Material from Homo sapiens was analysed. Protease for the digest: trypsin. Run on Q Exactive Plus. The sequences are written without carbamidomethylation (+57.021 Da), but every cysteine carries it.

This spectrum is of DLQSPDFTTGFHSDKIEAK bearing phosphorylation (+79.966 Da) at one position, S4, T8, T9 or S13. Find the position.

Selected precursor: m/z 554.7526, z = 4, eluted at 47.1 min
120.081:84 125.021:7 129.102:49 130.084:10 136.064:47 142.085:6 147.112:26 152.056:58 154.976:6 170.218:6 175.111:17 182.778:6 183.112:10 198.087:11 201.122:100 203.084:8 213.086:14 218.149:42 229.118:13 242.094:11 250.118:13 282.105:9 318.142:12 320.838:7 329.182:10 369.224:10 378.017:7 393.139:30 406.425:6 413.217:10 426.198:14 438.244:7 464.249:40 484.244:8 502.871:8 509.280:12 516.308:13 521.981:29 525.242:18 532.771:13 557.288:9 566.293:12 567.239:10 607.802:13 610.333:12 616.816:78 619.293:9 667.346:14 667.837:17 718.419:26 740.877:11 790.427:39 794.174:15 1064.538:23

The ion evidence from y12(2+) at 667.346 and y13(2+) at 740.877 matches a modified S4 and not a modification on T8. y11(2+) at 616.816, y12(2+) at 667.346 and y13(2+) at 740.877 will fit S4 but will not fit T9. S4, not S13, is consistent with y8(2+) at 464.249, y11(2+) at 616.816 and y7 at 790.427. The modified site is S4, giving DLQS(+79.97)PDFTTGFHSDKIEAK.

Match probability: 99%
Annotated peaks: F immonium at 120.08, y1-H2O at 129.10, y1-NH3 at 130.08, y1 at 147.11, a2 at 201.12, internal PD at 213.09, y2 at 218.15, b2 at 229.12, a3 at 329.18, b4-H3PO4 at 426.20, y8(2+) at 464.25, y10-H2O(2+) at 557.29, y10(2+) at 566.29, y11-H2O(2+) at 607.80, y11(2+) at 616.82, y12(2+) at 667.35, y13(2+) at 740.88, y7 at 790.43